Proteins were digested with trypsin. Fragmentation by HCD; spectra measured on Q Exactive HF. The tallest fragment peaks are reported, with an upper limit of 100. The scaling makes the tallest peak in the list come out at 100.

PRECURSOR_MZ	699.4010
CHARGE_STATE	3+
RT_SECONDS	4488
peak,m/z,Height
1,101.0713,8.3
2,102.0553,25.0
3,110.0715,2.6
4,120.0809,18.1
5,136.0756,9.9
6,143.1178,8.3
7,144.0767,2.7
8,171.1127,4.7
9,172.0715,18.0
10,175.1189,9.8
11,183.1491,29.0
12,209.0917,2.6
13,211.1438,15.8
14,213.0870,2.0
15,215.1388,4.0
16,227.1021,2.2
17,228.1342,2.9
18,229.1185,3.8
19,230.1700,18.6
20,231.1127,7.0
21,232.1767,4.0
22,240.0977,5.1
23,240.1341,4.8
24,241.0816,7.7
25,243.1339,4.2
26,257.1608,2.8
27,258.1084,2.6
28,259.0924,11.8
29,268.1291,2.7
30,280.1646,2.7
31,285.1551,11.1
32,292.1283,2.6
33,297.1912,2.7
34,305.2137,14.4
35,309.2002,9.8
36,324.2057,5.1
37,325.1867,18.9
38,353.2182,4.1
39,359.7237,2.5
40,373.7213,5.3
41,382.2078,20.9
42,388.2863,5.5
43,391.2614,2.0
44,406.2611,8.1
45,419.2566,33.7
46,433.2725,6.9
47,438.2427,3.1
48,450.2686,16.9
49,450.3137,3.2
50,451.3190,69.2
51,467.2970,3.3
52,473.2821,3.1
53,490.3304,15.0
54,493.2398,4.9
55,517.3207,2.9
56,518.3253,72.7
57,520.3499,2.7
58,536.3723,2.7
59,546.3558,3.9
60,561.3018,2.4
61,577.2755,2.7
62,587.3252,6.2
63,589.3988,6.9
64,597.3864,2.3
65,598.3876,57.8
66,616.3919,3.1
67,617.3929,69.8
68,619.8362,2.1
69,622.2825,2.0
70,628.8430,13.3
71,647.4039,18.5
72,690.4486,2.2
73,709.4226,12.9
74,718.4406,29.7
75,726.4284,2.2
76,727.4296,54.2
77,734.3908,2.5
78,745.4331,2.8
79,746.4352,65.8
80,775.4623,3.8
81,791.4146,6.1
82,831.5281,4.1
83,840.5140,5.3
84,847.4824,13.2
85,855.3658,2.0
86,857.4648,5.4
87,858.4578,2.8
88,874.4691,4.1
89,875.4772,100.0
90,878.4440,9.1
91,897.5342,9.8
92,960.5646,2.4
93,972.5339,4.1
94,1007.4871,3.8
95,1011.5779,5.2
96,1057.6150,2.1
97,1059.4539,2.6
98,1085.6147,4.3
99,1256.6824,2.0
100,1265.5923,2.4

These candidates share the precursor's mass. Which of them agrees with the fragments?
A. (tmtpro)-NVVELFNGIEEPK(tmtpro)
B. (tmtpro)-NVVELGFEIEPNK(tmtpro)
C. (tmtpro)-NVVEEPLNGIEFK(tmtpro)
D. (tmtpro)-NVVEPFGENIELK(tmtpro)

Option C: (tmtpro)-NVVEEPLNGIEFK(tmtpro).

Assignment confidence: almost certain
Peak annotations:
102.0553 → imm E
120.0809 → imm F
143.1178 → int(GI-CO)
144.0767 → int(NG-CO)
171.1127 → int(GI)
172.0715 → int(NG)
183.1491 → int(PL-CO)
209.0917 → int(EP-H2O)
211.1438 → int(PL)
215.1388 → int(IE-CO)
227.1021 → int(EP)
228.1342 → int(LN)
229.1185 → int(VE)
241.0816 → int(EE-H2O)
243.1339 → int(IE)
259.0924 → int(EE)
285.1551 → int(LNG)
305.2137 → tag ion
325.1867 → int(PLN)
382.2078 → int(PLNG)
391.2614 → a1
419.2566 → b1
451.3190 → y1
490.3304 → a2
518.3253 → b2
589.3988 → a3
598.3876 → y2
617.3929 → b3
709.4226 → y3-H2O
718.4406 → a4
727.4296 → y3
746.4352 → b4
840.5140 → y4
847.4824 → a5
857.4648 → b5-H2O
858.4578 → b5-NH3
875.4772 → b5
897.5342 → y5
972.5339 → b6
1011.5779 → y6
1057.6150 → a7
1085.6147 → b7
1256.6824 → b9